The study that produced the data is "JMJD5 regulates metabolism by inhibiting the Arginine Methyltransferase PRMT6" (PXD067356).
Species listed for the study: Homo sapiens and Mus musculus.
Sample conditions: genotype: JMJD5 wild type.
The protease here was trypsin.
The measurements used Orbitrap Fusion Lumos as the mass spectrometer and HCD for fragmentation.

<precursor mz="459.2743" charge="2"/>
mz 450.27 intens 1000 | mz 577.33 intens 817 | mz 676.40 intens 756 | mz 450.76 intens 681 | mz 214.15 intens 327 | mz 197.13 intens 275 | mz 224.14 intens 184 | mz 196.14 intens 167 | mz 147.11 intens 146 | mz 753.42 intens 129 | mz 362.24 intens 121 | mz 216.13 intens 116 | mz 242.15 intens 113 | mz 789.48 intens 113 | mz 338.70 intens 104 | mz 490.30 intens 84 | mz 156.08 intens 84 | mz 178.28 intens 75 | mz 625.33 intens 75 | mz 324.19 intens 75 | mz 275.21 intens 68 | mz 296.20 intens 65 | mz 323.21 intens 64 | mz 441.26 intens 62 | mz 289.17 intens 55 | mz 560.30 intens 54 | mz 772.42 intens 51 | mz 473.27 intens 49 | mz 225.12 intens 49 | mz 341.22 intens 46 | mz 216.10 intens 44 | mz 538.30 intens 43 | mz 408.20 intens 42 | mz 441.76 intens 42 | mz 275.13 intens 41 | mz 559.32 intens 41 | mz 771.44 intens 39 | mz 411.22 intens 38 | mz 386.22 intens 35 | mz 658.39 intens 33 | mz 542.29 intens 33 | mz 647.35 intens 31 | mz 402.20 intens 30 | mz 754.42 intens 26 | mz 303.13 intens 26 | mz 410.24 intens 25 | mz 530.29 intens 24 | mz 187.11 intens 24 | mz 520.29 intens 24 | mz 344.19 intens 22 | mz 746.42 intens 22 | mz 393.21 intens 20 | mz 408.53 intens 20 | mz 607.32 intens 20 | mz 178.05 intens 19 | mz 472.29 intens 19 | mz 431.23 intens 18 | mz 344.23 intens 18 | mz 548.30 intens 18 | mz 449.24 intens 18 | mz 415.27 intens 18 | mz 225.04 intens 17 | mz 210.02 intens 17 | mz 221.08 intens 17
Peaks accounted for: {"y1 +K": 147.11, "y2 +K": 275.21, "y3 +S": 362.24, "y4 +Q": 490.30, "y5 +S": 577.33, "y5²⁺": 289.17, "y6 +V": 676.40, "y6²⁺": 338.70, "y7 +L": 789.48, "b2 +QL": 242.15, "b3 +V": 341.22, "b7": 771.44, "b7²⁺": 386.22, "y3-H2O": 344.23, "y4-H2O": 472.29, "y4-NH3": 473.27, "y5-H2O": 559.32, "y5-NH3": 560.30, "y6-H2O": 658.39, "b2-H2O": 224.14, "b2-NH3": 225.12, "b3-H2O": 323.21, "b3-NH3": 324.19, "b4-H2O": 410.24, "b4-NH3": 411.22, "b5-H2O": 538.30, "b6-H2O": 625.33, "b7-H2O": 753.42, "b7-NH3": 754.42, "a2": 214.15, "p-H2O²⁺": 450.27, "p-NH3²⁺": 450.76, "VS internal": 187.11, "SQ internal": 216.10, "SK internal": 216.13, "SQS internal": 303.13, "QSK internal": 344.19, "VSQS internal": 402.20, "SQSK internal": 431.23}
Interpretation: QLVSQSKK
Confidence: firm, 99%
Other possibilities: none
PTMs: none
Elemental formula: C39H72N12O13
Matched intensity: 82%
Bonds covered: 7 of 7
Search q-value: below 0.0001
Order taken from the database: none